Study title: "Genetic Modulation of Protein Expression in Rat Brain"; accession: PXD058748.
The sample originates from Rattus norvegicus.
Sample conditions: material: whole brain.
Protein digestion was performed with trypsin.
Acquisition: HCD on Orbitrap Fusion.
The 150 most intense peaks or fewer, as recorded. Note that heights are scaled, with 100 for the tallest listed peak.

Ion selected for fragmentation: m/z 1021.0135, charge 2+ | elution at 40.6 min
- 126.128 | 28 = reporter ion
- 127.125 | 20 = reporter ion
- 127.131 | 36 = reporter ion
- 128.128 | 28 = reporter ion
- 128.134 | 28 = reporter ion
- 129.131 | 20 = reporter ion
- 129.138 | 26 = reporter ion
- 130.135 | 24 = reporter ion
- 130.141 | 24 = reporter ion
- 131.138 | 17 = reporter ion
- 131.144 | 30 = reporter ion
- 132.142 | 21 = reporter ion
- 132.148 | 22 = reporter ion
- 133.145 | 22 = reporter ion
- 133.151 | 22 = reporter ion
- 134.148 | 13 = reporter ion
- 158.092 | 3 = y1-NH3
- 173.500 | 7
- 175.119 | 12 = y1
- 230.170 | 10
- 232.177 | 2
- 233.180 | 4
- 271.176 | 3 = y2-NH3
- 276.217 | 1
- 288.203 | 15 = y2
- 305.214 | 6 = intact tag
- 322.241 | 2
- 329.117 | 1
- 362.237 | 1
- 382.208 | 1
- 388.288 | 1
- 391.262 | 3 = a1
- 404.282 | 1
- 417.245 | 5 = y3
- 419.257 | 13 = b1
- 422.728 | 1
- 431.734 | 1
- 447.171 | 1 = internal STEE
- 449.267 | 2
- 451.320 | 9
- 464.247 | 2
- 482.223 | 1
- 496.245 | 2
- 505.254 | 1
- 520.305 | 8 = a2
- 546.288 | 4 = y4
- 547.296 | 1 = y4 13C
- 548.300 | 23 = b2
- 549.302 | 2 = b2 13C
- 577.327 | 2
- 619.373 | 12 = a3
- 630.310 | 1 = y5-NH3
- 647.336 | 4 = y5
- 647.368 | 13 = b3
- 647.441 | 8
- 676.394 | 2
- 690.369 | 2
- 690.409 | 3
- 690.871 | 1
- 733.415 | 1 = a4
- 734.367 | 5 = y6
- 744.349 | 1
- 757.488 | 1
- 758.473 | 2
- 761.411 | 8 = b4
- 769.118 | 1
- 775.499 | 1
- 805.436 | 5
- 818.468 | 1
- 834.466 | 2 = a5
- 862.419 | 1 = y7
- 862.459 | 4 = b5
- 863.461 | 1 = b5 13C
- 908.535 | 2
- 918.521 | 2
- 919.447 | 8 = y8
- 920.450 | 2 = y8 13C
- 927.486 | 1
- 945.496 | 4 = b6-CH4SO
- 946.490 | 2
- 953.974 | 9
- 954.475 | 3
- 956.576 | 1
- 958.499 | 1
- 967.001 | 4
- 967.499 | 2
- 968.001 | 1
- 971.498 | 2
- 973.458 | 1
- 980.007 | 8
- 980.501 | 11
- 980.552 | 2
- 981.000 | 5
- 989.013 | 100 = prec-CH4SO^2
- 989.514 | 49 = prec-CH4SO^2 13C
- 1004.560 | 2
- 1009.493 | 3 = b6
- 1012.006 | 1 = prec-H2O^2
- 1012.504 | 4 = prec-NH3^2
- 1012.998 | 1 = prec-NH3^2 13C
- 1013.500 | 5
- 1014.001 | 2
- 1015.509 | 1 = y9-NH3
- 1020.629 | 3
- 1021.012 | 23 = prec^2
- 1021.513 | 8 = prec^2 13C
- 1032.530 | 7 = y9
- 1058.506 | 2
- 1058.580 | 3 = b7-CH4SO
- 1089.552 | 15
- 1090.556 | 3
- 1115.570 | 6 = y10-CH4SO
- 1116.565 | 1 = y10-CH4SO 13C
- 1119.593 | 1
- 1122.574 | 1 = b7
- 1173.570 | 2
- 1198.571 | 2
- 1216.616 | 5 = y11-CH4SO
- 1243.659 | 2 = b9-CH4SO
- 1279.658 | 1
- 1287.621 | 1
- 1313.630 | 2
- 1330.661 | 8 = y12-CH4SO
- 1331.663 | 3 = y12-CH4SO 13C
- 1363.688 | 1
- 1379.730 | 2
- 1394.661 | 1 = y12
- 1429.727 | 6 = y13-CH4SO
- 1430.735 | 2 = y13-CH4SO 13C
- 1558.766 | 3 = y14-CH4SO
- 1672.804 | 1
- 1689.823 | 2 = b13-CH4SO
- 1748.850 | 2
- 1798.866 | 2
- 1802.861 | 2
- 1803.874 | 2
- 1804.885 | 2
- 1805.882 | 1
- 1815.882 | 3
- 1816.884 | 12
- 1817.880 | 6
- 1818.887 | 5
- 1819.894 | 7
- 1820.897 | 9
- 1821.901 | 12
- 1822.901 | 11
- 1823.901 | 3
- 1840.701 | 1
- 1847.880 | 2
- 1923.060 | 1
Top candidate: [TMTpro]-NEVNTM[Oxidation]LGQSTEELR
Match probability: 99%
PTMs: a TMTpro tag on the N-terminus and oxidation on M6
Theoretical neutral mass: 2040.0118 Da
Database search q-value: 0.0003
Order taken from the database: none